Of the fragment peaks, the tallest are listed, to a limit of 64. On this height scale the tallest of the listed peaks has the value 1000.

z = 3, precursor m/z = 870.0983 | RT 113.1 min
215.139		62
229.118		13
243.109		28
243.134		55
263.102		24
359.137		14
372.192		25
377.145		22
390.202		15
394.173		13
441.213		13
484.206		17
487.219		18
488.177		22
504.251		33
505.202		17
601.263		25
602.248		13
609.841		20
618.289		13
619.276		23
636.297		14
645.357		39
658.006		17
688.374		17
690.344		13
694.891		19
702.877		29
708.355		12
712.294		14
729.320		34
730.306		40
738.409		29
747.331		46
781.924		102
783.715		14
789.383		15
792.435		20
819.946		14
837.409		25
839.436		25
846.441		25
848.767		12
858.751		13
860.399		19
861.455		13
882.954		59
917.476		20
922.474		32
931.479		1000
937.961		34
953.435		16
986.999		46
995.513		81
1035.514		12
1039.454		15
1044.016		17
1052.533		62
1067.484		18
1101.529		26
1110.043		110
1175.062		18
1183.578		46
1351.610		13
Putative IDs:
- ELFDNQPSDSSVAAQARPPAPAPSR (99%)
Modifications: none
Formula: C111H174N34O39
Calculated monoisotopic mass: 2607.2677 Da
Precursor mass error: +2.0 ppm
From protein: Anillin (scra, Q9V4P1)
Protein positions: 491-515
Precursor neutral mass: 2607.273 Da
Residues whose order the peaks leave open: E1-L2, A14-R17, P18-R25
Fragment annotation:
215.139		62 "a2"
229.118		13 "none"
243.109		28 "int(NQ)"
243.134		55 "b2"
263.102		24 "int(FD)"
359.137		14 "none"
372.192		25 "b3-18"
377.145		22 "int(FDN)"
390.202		15 "b3"
394.173		13 "none"
441.213		13 "none"
484.206		17 "none"
487.219		18 "b4-18"
488.177		22 "none"
504.251		33 "none"
505.202		17 "int(FDNQ)"
601.263		25 "b5-18"
602.248		13 "b5-17"
609.841		20 "y12^2"
618.289		13 "none"
619.276		23 "b5"
636.297		14 "none"
645.357		39 "y13^2"
658.006		17 "none"
688.374		17 "none"
690.344		13 "none"
694.891		19 "y14^2"
702.877		29 "none"
708.355		12 "none"
712.294		14 "none"
729.320		34 "b6-18"
730.306		40 "b6-17"
738.409		29 "y15^2"
747.331		46 "b6"
781.924		102 "y16^2"
783.715		14 "none"
789.383		15 "y23^3"
792.435		20 "y8"
819.946		14 "none"
837.409		25 "none"
839.436		25 "y17^2"
846.441		25 "none"
848.767		12 "none"
858.751		13 "none"
860.399		19 "none"
861.455		13 "none"
882.954		59 "y18^2"
917.476		20 "none"
922.474		32 "y19-18^2"
931.479		1000 "y19^2"
937.961		34 "none"
953.435		16 "none"
986.999		46 "y20-17^2"
995.513		81 "y20^2"
1035.514		12 "none"
1039.454		15 "none"
1044.016		17 "y21-17^2"
1052.533		62 "y21^2"
1067.484		18 "none"
1101.529		26 "y22-17^2"
1110.043		110 "y22^2"
1175.062		18 "y23-17^2"
1183.578		46 "y23^2"
1351.610		13 "none"

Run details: Species sampled: Drosophila melanogaster. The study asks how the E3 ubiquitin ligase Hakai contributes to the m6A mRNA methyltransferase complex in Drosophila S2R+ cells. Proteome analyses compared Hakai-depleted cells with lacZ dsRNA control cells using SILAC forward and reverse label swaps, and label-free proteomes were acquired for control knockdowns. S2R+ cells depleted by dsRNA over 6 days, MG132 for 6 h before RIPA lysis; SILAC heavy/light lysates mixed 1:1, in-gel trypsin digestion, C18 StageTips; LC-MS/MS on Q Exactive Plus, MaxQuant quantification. Recorded for this sample: strain: S2R+; material: cells; genotype: control knockdown (lacZ dsRNA). The protease here was trypsin. How were the spectra acquired? On Q Exactive Plus, using HCD.